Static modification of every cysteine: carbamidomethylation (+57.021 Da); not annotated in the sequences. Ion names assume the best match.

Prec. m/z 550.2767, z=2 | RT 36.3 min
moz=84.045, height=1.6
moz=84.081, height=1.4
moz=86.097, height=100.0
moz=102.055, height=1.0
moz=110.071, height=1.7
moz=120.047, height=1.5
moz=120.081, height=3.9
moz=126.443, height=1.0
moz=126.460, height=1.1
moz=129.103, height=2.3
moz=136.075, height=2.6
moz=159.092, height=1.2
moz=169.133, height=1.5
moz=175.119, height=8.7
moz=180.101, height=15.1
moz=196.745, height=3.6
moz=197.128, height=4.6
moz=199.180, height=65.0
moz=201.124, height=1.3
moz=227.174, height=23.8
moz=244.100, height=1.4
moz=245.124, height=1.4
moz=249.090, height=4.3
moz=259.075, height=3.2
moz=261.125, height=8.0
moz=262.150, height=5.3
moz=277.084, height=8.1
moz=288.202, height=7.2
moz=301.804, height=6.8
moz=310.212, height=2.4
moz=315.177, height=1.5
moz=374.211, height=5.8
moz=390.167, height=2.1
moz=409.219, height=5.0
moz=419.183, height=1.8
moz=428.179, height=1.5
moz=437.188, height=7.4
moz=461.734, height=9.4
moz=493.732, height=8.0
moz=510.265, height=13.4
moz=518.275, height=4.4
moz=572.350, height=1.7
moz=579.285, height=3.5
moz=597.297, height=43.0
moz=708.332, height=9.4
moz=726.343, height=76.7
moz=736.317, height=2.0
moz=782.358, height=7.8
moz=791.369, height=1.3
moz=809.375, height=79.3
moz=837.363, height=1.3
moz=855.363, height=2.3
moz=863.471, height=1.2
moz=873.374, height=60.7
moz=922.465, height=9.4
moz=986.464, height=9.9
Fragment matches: 84.045 (E-H2O immonium), 86.097 (L/I immonium), 102.055 (E immonium), 120.081 (F immonium), 175.119 (y1), 199.180 (a2), 227.174 (b2), 245.124 (y2-NH3), 249.090 (int(M(ox)E-CO)), 259.075 (int(M(ox)E-H2O)), 261.125 (int(LM(ox))), 262.150 (y2), 277.084 (int(M(ox)E)), 310.212 (b3-CH4SO), 374.211 (b3), 390.167 (int(LM(ox)E)), 409.219 (y3), 437.188 (y7^2+), 461.734 (y8-CH4SO^2+), 493.732 (y8^2+), 510.265 (y4), 518.275 (parent-CH4SO^2+), 579.285 (y5-H2O), 597.297 (y5), 708.332 (y6-H2O), 726.343 (y6), 809.375 (y7-CH4SO), 855.363 (y7-H2O), 873.374 (y7), 922.465 (y8-CH4SO), 986.464 (y8)
Best hit: ILM(ox)ESTFSR
Confidence: 0.99
Modifications: oxidation on M3
Formula: C47H78N12O16S
Error: +0.8 ppm
Explained intensity: 89%
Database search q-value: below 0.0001
Taxon: Sordaria macrospora
Order not shown by the fragments: none

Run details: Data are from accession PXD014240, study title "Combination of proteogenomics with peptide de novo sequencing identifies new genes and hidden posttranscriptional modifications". This one is from Sordaria macrospora. The sample was digested using trypsin.